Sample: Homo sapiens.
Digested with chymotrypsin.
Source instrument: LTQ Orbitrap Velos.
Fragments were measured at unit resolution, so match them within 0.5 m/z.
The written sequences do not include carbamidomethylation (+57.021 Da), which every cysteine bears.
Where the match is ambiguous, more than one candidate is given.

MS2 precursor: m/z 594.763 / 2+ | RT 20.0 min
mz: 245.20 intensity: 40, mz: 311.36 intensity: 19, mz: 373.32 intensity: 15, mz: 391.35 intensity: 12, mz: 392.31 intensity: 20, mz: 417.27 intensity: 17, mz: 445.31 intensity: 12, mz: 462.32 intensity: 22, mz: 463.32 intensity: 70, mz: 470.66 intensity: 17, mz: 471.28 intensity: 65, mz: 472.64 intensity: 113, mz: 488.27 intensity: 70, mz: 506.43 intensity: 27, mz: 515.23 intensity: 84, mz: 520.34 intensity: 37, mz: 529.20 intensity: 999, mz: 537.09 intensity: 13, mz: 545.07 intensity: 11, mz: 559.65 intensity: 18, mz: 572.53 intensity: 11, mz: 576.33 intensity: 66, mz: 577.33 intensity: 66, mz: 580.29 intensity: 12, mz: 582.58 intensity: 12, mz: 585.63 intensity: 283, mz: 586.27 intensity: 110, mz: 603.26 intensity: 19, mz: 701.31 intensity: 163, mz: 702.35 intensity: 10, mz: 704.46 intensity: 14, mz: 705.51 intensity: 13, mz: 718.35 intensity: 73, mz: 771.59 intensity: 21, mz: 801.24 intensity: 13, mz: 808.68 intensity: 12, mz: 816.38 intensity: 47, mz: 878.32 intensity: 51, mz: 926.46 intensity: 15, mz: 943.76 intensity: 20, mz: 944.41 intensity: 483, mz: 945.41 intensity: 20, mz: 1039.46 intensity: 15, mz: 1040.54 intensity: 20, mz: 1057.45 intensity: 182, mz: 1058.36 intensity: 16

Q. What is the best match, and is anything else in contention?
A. PNVCDDDQLL
Assignment confidence: firm

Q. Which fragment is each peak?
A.
245.20 y2
373.32 y3
488.27 y4
718.35 y6
878.32 y7
701.31 b6
816.38 b7
944.41 b8
1057.45 b9
1040.54 b9-NH3
585.63 parent-H2O++
702.35 b6 iso1
945.41 b8 iso1
1058.36 b9 iso1

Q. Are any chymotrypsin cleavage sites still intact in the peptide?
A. The sequence shows 1: after L9.

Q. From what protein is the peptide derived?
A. Netrin-G2 (NTNG2, Q96CW9), residues 453 to 462.

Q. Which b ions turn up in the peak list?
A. b6, b7, b8 and b9.

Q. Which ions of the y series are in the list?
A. y2, y3, y4, y6 and y7.